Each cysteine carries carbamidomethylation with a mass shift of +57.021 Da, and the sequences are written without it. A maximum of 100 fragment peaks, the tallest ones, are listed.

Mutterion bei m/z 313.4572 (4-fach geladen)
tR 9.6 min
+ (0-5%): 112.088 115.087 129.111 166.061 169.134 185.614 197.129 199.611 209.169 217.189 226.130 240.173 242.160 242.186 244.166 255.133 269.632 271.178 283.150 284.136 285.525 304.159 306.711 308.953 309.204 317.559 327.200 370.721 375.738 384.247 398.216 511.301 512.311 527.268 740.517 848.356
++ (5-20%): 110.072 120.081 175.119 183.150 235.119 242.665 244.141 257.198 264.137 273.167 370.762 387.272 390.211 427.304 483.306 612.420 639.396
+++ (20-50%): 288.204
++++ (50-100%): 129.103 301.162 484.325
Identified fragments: 112.088 (immonium R-NH3); 129.111 (a1); 169.134 (PV-CO internal); 175.119 (y1); 197.129 (PV internal); 199.611 (b4(2+)); 226.130 (b2-H2O); 242.186 (IK internal); 242.665 (y4(2+)); 244.141 (b2); 257.198 (KK internal); 271.178 (y2-NH3); 273.167 (a3); 283.150 (b3-H2O); 284.136 (b3-NH3); 288.204 (y2); 301.162 (b3); 306.711 (y5(2+)); 308.953 (parent-H2O(4+)); 309.204 (parent-NH3(4+)); 317.559 (y8(3+)); 370.762 (y6(2+)); 375.738 (b7-NH3(2+)); 384.247 (b7(2+)); 387.272 (y3); 398.216 (b4); 427.304 (y7(2+)); 483.306 (a5); 484.325 (y4); 511.301 (b5); 612.420 (y5); 639.396 (b6); 740.517 (y6)
Sequence: RSGPIKKPVLR [very high]
PTMs: none | Calculated monoisotopic mass: 1249.7983 Da | Precursor mass error: +1.1 ppm | Matched intensity: 70% | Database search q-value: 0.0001 | Protein match: Protein PRRC2C (PRRC2C, Q9Y520) | Residues: 1012-1022 | Species: Homo sapiens | Measured neutral mass: 1249.800 Da

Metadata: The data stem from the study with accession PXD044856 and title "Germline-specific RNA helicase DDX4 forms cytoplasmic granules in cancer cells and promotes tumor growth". The sample material stems from Homo sapiens. Conditions of this sample: treatment: anti-DDX4 immunoprecipitation; extract: immunoprecipitate. The protease here was trypsin. How were the spectra acquired? On LTQ Orbitrap Elite, using HCD.